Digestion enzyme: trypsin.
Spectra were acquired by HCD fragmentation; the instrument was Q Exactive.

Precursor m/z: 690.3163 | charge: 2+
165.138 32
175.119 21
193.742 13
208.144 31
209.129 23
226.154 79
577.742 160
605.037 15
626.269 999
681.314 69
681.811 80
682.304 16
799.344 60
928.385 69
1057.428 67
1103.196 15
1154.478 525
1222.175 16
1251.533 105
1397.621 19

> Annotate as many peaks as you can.
y(1) +R at 175.119, y(6) at 799.344, y(7) +E at 928.385, y(8) +E at 1057.428, y(9) +P at 1154.478, y(9)^2+ at 577.742, y(10) +P at 1251.533, y(10)^2+ at 626.269, b(2) +KP at 226.154, b(2)-H2O at 208.144, b(2)-NH3 at 209.129, prec-H2O^2+ at 681.314, prec-NH3^2+ at 681.811

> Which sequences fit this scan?
KPPEESTC(cam)FER
Probability: 99%

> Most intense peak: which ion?
That's y(10)^2+ at m/z 626.269, in other words the last 10 residues (PPEESTCFER), charge 2+.

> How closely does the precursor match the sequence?
Theory gives m/z 690.3166; the error is then -0.5 ppm.

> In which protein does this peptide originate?
ADAMTS-like protein 2 (Adamtsl2, Q7TSK7), residues 848 to 858.

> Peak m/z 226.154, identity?
That peak, m/z 226.154, is b(2): the first 2 residues (KP), charge 1+.